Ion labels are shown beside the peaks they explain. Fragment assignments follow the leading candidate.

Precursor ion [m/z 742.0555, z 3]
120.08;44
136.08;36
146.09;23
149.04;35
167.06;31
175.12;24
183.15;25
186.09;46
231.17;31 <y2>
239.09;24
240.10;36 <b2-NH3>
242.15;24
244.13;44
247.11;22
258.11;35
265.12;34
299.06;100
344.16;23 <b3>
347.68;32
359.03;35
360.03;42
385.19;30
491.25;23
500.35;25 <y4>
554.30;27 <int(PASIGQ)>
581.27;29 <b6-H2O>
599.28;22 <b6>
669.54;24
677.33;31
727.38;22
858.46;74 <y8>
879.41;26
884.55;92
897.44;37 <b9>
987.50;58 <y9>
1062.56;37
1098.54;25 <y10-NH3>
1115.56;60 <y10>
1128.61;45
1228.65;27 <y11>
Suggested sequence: QQSPASIGQVIQEGGEDRLVL [90%]
Mods: none
Elemental formula: C94H158N28O34
Theoretical neutral mass: 2223.1495 Da
Intensity explained: 33%
Bond coverage: 9 of 20
Source protein: Intraflagellar transport protein 81 homolog (Ift81, O35594)
Protein positions: 656-676
Neutral mass: 2223.145 Da
Order taken from the database: Q1-S3, P4-S6, I7-Q9, G14-D17, R18-L19, V20-L21

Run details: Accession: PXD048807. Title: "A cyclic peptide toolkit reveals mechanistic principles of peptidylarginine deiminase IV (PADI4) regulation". Organism: Mus musculus. Sample details: strain: E14 mouse embryonic stem cells; material: cell lysate; genotype: stable expression of human PADI4; extract: cyclic peptide pull-down. Digestion enzyme: trypsin. Instrument used: Q Exactive. Fragmentation used: HCD.